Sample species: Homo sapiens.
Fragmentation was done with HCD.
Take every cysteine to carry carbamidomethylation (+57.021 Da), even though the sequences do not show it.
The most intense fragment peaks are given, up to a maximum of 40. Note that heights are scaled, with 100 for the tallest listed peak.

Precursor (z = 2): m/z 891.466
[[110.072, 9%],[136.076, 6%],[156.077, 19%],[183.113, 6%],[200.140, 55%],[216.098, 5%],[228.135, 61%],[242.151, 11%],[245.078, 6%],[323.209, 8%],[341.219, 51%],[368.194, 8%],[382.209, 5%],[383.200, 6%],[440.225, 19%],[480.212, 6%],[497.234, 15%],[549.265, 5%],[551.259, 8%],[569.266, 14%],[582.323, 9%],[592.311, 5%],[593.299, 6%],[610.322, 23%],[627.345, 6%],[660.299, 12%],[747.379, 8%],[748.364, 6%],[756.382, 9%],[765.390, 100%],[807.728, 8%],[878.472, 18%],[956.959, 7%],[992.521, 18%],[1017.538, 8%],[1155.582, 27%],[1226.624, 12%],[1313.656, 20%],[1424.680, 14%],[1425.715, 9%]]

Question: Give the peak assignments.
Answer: 156.08 (y1 +H), 383.20 (y3 +NI), 440.23 (y4 +G), 569.27 (y5 +E), 765.39 (y7 +PV), 878.47 (y8 +L), 992.52 (y9 +N), 1155.58 (y10 +Y), 1226.62 (y11 +A), 1313.66 (y12 +S), 228.14 (b2 +NL), 341.22 (b3 +I), 627.35 (b6 +QSA), 1017.54 (b9 +YNL), 551.26 (y5-H2O), 747.38 (y7-H2O), 748.36 (y7-NH3), 1424.68 (y13-NH3), 323.21 (b3-H2O), 610.32 (b6-NH3), 200.14 (a2), 216.10 (internal-QS), 242.15 (internal-IQ), 497.23 (internal-PVEGN), 110.07 (imm(H)), 136.08 (imm(Y))

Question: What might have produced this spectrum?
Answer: NLIQSAYNLPVEGNIH - 0.99

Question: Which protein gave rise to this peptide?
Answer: Gastrin-releasing peptide receptor (GRPR, P30550), residues 236 to 251.

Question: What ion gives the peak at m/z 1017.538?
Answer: The peak at m/z 1017.538 is assigned to b9, which represents the first 9 residues (NLIQSAYNL), charge 1+.